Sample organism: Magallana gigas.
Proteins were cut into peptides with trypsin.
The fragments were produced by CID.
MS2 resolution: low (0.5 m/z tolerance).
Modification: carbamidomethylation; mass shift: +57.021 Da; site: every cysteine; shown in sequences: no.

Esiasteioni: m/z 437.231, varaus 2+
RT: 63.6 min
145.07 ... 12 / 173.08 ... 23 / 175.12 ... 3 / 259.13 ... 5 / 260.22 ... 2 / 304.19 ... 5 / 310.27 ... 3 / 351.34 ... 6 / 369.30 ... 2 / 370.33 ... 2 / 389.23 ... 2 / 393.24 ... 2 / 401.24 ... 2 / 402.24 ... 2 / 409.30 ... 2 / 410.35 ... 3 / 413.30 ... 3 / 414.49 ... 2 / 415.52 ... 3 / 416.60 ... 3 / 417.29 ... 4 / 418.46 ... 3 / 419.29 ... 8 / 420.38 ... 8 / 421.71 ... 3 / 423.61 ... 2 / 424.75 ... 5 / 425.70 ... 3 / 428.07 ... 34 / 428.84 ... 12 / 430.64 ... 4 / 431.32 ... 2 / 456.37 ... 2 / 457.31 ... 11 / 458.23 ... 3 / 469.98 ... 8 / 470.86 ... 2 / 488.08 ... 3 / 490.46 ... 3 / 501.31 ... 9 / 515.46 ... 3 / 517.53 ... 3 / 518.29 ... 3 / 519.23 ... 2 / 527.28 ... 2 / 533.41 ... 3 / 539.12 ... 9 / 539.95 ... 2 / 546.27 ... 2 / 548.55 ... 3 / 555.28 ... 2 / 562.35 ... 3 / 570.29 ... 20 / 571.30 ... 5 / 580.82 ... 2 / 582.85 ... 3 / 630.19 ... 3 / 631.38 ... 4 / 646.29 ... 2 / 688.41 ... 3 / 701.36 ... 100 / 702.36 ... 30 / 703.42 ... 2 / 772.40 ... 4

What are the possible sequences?
TAMIFYK
Posterior probability: 99%

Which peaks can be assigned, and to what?
y5 at 701.36 | precursor-H2O^2+ at 428.07 | y5 13C at 702.36 | b2 at 173.08 | y4 at 570.29 | a2 at 145.07 | y3 at 457.31 | b3 at 304.19 | y4 13C at 571.30 | b4 at 417.29 | y6 at 772.40 | y3 13C at 458.23 | y2 at 310.27 | a4 at 389.23 | b5-H2O at 546.27

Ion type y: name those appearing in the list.
y2, y3, y4, y5 and y6.

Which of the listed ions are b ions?
b2, b3 and b4.

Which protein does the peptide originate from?
folate gamma-glutamyl hydrolase (A0A8W8HSR6), residues 102 to 108 (other genes whose proteins hold it: 1).